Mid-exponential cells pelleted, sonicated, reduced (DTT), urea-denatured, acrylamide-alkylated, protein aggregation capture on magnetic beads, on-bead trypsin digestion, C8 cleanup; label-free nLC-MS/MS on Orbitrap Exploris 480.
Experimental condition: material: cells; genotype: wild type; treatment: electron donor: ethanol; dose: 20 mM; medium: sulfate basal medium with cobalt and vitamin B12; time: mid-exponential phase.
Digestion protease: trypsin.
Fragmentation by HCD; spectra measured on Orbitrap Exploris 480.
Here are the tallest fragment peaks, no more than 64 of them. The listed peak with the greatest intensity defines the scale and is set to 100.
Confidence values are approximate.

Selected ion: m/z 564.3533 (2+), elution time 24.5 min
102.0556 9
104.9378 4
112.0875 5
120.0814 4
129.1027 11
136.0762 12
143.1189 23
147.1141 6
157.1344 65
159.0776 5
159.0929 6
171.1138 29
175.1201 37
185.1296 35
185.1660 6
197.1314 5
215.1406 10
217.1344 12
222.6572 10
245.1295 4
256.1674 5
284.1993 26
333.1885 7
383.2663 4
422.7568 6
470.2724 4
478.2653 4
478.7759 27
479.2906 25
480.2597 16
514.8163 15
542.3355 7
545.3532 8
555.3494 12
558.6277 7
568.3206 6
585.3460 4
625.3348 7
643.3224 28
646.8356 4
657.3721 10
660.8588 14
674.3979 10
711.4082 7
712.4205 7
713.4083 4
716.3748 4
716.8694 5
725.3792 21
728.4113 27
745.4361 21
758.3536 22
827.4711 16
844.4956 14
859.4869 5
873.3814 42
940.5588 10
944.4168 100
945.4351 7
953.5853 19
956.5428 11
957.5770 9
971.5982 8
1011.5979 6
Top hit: VALVAETLRR - 99%
Modifications: none
Elemental formula: C49H90N16O14
Calculated mass: 1126.6822 Da
Precursor mass error: +8.7 ppm
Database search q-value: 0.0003
Protein: ATP synthase subunit alpha (atpA, A0A4P6HP40)
Observed mass: 1126.692 Da
Cleavage: one end was not made by the enzyme
Peaks accounted for:
* 102.0556 = imm E
* 112.0875 = imm R-NH3
* 143.1189 = a2
* 171.1138 = b2
* 175.1201 = y1
* 284.1993 = b3
* 383.2663 = b4
* 422.7568 = y7^2
* 479.2906 = y8^2
* 514.8163 = y9^2
* 545.3532 = y4
* 555.3494 = prec-H2O^2
* 657.3721 = y5-NH3
* 674.3979 = y5
* 728.4113 = y6-NH3
* 745.4361 = y6
* 827.4711 = y7-NH3
* 844.4956 = y7
* 940.5588 = y8-NH3
* 953.5853 = b9
* 957.5770 = y8
* 1011.5979 = y9-NH3